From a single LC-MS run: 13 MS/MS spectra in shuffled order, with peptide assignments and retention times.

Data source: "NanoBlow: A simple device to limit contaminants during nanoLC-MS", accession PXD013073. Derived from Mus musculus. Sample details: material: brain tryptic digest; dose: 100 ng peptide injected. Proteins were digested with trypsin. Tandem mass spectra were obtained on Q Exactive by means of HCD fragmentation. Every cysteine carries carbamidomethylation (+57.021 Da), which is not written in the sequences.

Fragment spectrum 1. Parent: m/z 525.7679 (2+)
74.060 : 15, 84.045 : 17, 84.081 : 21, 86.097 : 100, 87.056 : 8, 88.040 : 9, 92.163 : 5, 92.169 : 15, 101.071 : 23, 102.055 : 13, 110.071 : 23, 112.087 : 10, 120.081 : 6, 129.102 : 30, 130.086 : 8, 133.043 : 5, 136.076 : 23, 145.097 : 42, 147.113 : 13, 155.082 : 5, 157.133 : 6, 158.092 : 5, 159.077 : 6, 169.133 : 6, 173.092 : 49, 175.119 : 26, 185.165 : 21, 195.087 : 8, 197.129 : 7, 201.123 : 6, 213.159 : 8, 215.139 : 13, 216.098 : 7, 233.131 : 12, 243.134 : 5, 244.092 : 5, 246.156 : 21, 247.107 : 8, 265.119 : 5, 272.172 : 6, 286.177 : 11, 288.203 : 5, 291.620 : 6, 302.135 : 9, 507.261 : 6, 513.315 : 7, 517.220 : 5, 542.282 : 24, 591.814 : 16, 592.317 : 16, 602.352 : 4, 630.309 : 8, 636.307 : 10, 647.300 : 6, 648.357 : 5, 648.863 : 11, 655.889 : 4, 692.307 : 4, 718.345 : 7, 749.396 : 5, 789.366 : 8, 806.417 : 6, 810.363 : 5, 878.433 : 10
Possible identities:
  TAELNSYPR (confidence 0.99)
Explained peaks:
74.060 → a1
84.045 → E-H2O immonium
86.097 → L/I immonium
87.056 → N immonium
102.055 → E immonium
112.087 → R-NH3 immonium
136.076 → Y immonium
145.097 → a2
155.082 → b2-H2O
158.092 → y1-NH3
173.092 → b2
175.119 → y1
272.172 → y2
302.135 → b3
636.307 → y5
749.396 → y6
878.433 → y7
Eluted at 28.6 min

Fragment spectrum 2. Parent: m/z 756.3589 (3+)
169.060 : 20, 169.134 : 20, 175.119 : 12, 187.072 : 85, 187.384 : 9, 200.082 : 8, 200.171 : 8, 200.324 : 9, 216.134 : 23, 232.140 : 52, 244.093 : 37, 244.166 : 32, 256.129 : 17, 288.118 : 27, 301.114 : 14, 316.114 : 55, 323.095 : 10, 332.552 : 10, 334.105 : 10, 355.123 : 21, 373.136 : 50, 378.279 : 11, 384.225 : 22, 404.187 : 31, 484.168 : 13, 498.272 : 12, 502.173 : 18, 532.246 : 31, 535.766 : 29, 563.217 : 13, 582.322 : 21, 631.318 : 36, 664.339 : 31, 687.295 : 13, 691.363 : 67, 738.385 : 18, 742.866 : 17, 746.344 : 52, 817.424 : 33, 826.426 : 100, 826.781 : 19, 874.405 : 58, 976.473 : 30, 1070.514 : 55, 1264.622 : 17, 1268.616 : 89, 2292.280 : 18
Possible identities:
  (ac)-SGEGENPASKPTPVQDVQGDGR (confidence 0.99)
Explained peaks:
169.060 → b2-H2O
175.119 → y1
187.072 → b2
216.134 → SK internal
232.140 → y2
244.093 → EN internal
256.129 → PAS internal
288.118 → a3
301.114 → GEN internal
316.114 → b3
355.123 → b4-H2O
373.136 → b4
384.225 → PASK internal
404.187 → y4
484.168 → b5-H2O
502.173 → b5
532.246 → y5
535.766 → y10++
582.322 → PASKPT internal
631.318 → y6
746.344 → y7
817.424 → y16-H2O++
826.426 → y16++
874.405 → y8
976.473 → y19++
1070.514 → y10
1268.616 → y12
Eluted at 38.8 min

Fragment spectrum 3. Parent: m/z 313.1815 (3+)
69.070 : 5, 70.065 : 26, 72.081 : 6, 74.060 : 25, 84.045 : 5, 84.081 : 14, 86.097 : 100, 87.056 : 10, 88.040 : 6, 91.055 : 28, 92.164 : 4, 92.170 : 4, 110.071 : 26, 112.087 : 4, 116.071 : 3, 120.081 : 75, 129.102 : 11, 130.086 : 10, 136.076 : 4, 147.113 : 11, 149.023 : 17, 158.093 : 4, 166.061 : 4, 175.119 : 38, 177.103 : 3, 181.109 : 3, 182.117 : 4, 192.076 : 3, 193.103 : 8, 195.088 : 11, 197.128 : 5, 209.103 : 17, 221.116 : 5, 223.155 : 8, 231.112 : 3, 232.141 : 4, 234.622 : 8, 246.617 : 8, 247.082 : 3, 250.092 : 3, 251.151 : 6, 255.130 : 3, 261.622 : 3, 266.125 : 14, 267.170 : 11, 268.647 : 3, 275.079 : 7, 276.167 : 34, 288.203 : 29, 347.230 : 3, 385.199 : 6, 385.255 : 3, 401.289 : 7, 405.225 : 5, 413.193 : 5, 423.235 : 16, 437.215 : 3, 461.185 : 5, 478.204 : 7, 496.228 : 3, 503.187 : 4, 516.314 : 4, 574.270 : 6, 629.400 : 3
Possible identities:
  NGHIDIIR (confidence 0.98)
Explained peaks:
86.097 → L/I immonium
87.056 → a1
88.040 → D immonium
110.071 → H immonium
112.087 → R-NH3 immonium
158.093 → y1-NH3
175.119 → y1
288.203 → y2
401.289 → y3
516.314 → y4
629.400 → y5
Eluted at 31.1 min

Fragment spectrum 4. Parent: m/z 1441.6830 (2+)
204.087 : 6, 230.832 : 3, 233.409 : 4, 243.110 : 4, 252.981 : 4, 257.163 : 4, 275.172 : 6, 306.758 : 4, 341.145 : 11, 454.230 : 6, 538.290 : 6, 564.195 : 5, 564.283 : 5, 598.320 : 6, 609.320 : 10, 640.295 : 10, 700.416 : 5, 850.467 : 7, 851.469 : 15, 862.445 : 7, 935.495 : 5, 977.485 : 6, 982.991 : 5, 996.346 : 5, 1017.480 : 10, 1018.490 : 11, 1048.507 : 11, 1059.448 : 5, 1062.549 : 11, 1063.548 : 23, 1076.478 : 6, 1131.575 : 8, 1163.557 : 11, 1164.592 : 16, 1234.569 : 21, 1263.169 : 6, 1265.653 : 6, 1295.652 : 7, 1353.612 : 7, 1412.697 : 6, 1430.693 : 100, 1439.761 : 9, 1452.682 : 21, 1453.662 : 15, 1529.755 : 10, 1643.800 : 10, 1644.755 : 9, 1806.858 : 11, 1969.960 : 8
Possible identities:
  LLNQEEGEYYNVPVADADNCSLLQK (confidence 0.99)
Explained peaks:
243.110 → NQ internal
257.163 → y2-H2O
275.172 → y2
454.230 → PVADA internal
598.320 → b5
862.445 → y7
977.485 → y8
1048.507 → y9
1059.448 → b9-NH3
1076.478 → b9
1163.557 → y10
1234.569 → y11
1353.612 → b11
1412.697 → y13-H2O
1430.693 → y13
1452.682 → b12
1529.755 → y14
1643.800 → y15
1806.858 → y16
1969.960 → y17
Eluted at 77.0 min

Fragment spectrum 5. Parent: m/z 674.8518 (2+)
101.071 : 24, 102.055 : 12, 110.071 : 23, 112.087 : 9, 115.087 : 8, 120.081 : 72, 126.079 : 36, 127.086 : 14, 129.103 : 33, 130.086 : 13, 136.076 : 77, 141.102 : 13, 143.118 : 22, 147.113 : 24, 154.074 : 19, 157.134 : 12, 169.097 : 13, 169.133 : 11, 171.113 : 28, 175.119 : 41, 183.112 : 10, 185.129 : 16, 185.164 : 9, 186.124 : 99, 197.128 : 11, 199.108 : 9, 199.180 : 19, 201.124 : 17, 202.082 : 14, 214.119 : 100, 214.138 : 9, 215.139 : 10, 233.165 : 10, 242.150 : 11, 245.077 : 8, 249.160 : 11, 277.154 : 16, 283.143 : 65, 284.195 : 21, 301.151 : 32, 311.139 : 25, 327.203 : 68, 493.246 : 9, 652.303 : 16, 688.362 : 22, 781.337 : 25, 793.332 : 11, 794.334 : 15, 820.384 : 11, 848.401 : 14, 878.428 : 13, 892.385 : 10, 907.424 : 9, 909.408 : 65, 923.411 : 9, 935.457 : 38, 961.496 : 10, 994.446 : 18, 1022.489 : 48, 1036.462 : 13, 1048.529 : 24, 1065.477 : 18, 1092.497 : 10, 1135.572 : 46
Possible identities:
  NVLIQESENFR (confidence 0.99)
Explained peaks:
101.071 → Q immonium
102.055 → E immonium
112.087 → R-NH3 immonium
120.081 → F immonium
175.119 → y1
186.124 → a2
214.119 → b2
327.203 → b3
652.303 → y5
892.385 → y7-NH3
909.408 → y7
1022.489 → y8
1135.572 → y9
Eluted at 54.2 min

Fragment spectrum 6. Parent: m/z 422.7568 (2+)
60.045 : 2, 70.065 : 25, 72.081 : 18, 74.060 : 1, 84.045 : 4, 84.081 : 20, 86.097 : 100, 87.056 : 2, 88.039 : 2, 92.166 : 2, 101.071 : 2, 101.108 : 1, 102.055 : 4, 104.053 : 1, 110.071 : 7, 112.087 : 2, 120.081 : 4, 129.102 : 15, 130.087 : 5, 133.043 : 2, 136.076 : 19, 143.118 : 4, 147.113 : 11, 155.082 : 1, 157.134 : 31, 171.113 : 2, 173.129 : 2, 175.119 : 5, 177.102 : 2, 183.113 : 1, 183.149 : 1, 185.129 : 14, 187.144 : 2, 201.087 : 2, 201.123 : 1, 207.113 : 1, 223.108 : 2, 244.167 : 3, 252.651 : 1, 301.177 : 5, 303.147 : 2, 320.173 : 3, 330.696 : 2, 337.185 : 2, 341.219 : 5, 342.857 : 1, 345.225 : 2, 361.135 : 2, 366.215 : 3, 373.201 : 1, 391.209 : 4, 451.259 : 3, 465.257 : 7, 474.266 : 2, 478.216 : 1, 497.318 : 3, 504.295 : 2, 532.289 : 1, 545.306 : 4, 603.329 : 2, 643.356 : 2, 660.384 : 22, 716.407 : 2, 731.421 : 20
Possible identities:
  LAYRPPK (confidence 0.99)
Explained peaks:
70.065 → P immonium
84.081 → K-NH3 immonium
86.097 → L/I immonium
101.108 → K immonium
112.087 → R-NH3 immonium
129.102 → y1-H2O
130.087 → y1-NH3
136.076 → Y immonium
147.113 → y1
157.134 → a2
185.129 → b2
244.167 → y2
252.651 → b4++
301.177 → b5++
320.173 → YR internal
330.696 → y5++
341.219 → y3
366.215 → y6++
391.209 → AYR internal
497.318 → y4
504.295 → b4
643.356 → y5-NH3
660.384 → y5
731.421 → y6
Eluted at 21.1 min

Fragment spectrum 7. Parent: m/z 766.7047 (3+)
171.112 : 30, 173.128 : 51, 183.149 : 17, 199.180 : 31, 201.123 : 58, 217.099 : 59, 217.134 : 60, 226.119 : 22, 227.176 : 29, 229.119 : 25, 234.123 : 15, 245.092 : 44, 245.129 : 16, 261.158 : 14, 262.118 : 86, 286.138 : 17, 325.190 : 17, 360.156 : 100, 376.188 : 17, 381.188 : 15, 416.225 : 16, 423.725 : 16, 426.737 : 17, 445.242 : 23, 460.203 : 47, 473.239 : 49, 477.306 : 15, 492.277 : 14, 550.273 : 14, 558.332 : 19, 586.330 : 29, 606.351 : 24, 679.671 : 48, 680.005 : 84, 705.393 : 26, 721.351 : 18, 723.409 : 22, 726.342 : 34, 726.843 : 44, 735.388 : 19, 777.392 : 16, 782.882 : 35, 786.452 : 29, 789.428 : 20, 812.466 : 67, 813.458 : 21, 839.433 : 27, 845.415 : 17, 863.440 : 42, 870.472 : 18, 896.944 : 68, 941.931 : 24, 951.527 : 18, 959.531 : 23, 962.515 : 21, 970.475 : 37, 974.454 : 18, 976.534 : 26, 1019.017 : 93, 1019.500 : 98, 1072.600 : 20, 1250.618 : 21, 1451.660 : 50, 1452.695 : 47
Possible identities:
  FNPFDLISDSEAVQEETTKK (confidence 0.90)
Explained peaks:
234.123 → a2
245.092 → b2-NH3
262.118 → b2
360.156 → PFD internal
376.188 → FDL internal
473.239 → y8-NH3++
477.306 → y4
606.351 → y5
679.671 → y18+++
680.005 → y18+++ isotope
726.342 → y13++
726.843 → y13++ isotope
735.388 → y6
782.882 → y14++
839.433 → y15++
863.440 → y7
896.944 → y16++
962.515 → y8
970.475 → y17++
1019.017 → y18++
1451.660 → y13
Eluted at 93.4 min

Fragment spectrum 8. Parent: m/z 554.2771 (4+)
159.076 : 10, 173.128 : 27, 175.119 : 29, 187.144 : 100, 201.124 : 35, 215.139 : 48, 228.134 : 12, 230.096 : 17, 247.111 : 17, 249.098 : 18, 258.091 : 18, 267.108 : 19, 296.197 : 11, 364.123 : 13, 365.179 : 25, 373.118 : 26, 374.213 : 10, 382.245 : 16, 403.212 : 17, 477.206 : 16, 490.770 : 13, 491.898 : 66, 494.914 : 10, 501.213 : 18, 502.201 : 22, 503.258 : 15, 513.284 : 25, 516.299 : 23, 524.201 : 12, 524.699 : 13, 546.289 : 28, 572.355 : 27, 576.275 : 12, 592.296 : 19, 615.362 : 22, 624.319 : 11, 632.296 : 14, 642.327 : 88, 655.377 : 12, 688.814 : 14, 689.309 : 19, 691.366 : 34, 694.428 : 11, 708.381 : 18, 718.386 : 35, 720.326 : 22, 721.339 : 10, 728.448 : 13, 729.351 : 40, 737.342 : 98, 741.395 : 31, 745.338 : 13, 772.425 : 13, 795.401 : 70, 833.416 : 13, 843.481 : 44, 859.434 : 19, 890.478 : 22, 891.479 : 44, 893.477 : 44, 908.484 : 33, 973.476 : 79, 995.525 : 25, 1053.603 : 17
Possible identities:
  KGPVMEVPCDKPFPEEQAR (confidence 0.99)
Explained peaks:
175.119 → y1
365.179 → y6++
373.118 → PCD internal
374.213 → y3
382.245 → b4
491.898 → y12+++
501.213 → PCDK internal
503.258 → y4
513.284 → b5
624.319 → b6-H2O
632.296 → y5
642.327 → b6
688.814 → y11++
689.309 → y11++ isotope
729.351 → y6
737.342 → y12++
741.395 → b7
973.476 → y8
Eluted at 49.0 min

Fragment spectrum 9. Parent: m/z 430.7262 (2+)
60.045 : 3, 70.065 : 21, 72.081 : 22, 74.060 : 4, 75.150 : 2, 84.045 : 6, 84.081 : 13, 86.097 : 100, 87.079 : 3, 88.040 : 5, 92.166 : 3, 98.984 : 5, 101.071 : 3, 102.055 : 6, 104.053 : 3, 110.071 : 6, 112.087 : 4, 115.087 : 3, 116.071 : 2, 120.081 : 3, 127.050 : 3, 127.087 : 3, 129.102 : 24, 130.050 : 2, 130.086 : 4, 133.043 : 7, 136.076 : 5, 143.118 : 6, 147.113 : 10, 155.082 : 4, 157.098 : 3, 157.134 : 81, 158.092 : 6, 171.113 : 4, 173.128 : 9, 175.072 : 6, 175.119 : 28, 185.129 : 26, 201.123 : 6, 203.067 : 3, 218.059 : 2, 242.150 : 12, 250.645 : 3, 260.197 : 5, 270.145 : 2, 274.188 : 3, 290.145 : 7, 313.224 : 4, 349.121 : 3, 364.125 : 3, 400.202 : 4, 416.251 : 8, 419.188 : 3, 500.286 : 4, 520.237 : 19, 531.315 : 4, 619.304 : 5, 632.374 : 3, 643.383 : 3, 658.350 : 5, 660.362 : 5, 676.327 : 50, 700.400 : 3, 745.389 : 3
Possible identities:
  ALGVTEDR (confidence 0.99)
Explained peaks:
72.081 → V immonium
74.060 → T immonium
84.045 → E-H2O immonium
86.097 → L/I immonium
88.040 → D immonium
102.055 → E immonium
112.087 → R-NH3 immonium
129.102 → GV-CO internal
143.118 → LG-CO internal
157.098 → GV internal
157.134 → a2
158.092 → y1-NH3
171.113 → LG internal
173.128 → VT-CO internal
175.119 → y1
185.129 → b2
201.123 → VT internal
242.150 → b3
290.145 → y2
419.188 → y3
520.237 → y4
619.304 → y5
676.327 → y6
Eluted at 23.4 min

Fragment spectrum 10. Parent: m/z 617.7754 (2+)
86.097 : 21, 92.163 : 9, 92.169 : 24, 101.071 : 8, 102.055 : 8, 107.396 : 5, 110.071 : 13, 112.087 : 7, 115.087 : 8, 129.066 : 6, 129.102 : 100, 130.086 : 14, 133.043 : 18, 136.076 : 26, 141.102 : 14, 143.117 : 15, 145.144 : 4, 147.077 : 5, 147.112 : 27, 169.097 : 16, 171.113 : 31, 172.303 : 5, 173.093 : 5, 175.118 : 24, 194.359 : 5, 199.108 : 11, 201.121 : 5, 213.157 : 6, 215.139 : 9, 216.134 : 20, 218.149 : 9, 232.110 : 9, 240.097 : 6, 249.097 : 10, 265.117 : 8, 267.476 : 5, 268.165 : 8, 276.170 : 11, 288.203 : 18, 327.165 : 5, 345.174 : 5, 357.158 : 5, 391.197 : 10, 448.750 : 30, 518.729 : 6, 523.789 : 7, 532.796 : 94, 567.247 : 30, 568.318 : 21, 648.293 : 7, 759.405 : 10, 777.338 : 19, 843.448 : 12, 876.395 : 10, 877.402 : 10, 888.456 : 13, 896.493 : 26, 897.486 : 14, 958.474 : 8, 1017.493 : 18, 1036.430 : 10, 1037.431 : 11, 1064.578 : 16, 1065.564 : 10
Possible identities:
  TPCVEEEQSR (confidence 0.99)
Explained peaks:
101.071 → Q immonium
102.055 → E immonium
112.087 → R-NH3 immonium
133.043 → C(cam) immonium
171.113 → a2
175.118 → y1
199.108 → b2
518.729 → y8++
567.247 → y9++
648.293 → y5
777.338 → y6
876.395 → y7
877.402 → y7 isotope
1036.430 → y8
1037.431 → y8 isotope
Eluted at 18.9 min

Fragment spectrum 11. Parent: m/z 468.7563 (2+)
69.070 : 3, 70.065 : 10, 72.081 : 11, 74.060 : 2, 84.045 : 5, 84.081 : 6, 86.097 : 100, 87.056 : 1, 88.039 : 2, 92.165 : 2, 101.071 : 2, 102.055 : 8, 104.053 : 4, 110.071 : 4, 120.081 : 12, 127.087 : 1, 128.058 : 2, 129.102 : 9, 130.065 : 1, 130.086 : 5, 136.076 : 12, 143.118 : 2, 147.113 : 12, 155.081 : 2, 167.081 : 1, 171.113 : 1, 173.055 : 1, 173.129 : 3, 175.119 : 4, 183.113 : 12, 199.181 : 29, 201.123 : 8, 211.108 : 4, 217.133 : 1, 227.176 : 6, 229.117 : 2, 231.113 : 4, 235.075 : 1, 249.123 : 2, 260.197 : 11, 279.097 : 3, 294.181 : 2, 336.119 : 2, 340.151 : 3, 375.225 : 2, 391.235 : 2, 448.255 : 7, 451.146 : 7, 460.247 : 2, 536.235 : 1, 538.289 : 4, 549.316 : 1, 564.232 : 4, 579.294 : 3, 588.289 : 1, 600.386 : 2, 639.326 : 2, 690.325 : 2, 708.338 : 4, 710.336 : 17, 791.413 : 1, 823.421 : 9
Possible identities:
  ILGDYDIK (confidence 0.99)
Explained peaks:
84.081 → K-NH3 immonium
86.097 → L/I immonium
88.039 → D immonium
129.102 → y1-H2O
130.086 → y1-NH3
136.076 → Y immonium
143.118 → LG-CO internal
147.113 → y1
171.113 → LG internal
173.055 → GD internal
199.181 → a2
227.176 → b2
260.197 → y2
279.097 → DY internal
336.119 → GDY internal
375.225 → y3
451.146 → GDYD internal
460.247 → prec-NH3++
538.289 → y4
710.336 → y6
823.421 → y7
Another precursor seems to contribute: EVEMGPFK [z=2] - b2 229.117, y2 294.181, y3 391.235, y4 448.255, y5 579.294, y6 708.338
Eluted at 46.8 min

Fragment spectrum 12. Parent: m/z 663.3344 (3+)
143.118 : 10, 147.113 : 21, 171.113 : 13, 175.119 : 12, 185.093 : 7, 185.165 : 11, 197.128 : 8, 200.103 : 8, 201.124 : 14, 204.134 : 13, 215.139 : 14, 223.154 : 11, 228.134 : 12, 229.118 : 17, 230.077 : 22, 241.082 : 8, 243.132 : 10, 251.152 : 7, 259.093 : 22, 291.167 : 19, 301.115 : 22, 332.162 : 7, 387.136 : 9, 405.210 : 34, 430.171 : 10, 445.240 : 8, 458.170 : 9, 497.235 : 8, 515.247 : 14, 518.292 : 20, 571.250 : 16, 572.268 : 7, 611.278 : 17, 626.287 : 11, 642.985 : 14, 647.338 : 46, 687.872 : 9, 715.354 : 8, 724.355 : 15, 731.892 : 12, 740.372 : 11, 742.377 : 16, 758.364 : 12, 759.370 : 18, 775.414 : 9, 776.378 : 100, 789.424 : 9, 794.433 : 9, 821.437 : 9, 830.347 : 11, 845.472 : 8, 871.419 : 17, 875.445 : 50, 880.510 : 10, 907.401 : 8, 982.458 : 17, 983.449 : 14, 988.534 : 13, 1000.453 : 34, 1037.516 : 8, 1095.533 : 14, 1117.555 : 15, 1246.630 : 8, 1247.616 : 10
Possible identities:
  VAGTGEGGLEELVEELNSGK (confidence 0.99)
Explained peaks:
143.118 → a2
147.113 → y1
171.113 → b2
201.124 → VE-CO internal
204.134 → y2
215.139 → LE-CO internal
228.134 → b3
229.118 → VE internal
241.082 → EE-H2O internal
243.132 → LE internal
259.093 → EE internal
291.167 → y3
301.115 → GEGG internal
405.210 → y4
497.235 → b6-H2O
515.247 → b6
518.292 → y5
572.268 → b7
611.278 → b8-H2O
647.338 → y6
724.355 → b9-H2O
742.377 → b9
758.364 → y7-H2O
776.378 → y7
871.419 → b10
875.445 → y8
982.458 → b11-H2O
988.534 → y9
1000.453 → b11
1095.533 → b12-H2O
1246.630 → y11
Eluted at 92.8 min

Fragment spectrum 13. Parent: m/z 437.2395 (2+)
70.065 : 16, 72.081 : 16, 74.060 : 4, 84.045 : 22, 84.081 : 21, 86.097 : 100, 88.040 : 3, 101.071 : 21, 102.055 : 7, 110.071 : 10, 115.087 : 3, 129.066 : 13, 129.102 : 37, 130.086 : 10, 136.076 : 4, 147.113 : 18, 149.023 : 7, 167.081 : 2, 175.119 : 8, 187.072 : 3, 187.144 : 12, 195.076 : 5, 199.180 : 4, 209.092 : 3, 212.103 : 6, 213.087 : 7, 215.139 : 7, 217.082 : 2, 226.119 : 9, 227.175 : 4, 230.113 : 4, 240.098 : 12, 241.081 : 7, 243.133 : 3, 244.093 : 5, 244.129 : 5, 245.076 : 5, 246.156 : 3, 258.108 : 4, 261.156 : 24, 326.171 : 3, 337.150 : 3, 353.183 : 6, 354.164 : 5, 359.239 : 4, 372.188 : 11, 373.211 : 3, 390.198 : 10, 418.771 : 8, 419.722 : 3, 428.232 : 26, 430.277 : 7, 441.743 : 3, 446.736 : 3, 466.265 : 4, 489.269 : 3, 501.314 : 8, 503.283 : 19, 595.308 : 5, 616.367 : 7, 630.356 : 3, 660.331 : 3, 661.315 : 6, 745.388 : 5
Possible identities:
  QEILENK (confidence 0.99)
Explained peaks:
84.045 → E-H2O immonium
84.081 → K-NH3 immonium
86.097 → L/I immonium
101.071 → a1
102.055 → E immonium
129.102 → y1-H2O
130.086 → y1-NH3
147.113 → y1
199.180 → IL-CO internal
215.139 → EI-CO internal
227.175 → IL internal
230.113 → a2
240.098 → b2-H2O
241.081 → b2-NH3
243.133 → EI internal
244.093 → EN internal
244.129 → y2-NH3
258.108 → b2
261.156 → y2
353.183 → b3-H2O
354.164 → b3-NH3
372.188 → y3-H2O
373.211 → y6++
390.198 → y3
428.232 → prec-H2O++
466.265 → b4-H2O
503.283 → y4
595.308 → b5-H2O
616.367 → y5
Eluted at 20.6 min